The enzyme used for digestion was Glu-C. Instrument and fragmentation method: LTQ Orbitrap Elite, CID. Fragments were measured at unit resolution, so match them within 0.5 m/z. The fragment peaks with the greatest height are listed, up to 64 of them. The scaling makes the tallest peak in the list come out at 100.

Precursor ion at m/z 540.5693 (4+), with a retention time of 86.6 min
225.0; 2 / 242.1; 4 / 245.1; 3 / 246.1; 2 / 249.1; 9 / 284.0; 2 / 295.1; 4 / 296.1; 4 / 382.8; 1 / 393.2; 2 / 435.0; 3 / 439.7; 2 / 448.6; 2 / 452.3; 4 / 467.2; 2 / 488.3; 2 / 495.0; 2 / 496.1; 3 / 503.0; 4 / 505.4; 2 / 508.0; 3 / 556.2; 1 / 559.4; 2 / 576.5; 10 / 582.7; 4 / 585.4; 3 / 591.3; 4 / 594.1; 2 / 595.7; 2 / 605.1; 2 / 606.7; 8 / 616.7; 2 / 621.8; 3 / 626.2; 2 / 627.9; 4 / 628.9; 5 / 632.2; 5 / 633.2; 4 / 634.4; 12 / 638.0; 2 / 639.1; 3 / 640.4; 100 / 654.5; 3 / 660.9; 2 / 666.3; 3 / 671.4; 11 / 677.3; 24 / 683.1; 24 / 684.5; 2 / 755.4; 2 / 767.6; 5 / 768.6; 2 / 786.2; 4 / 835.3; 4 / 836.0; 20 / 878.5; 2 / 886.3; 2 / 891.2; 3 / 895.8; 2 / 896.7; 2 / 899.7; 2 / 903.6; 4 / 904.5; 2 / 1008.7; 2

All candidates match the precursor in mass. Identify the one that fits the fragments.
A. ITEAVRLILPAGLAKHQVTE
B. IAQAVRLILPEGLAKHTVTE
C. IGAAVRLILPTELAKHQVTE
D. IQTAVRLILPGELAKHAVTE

D

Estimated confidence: 0.99
Peaks accounted for: 242.1 = b2, 249.1 = y2, 576.5 = y11^2+, 634.4 = y18-H2O^3+ or y18-NH3^3+, 640.4 = y18^3+, 666.3 = y6-H2O, 671.4 = b19^3+, 683.1 = y19^3+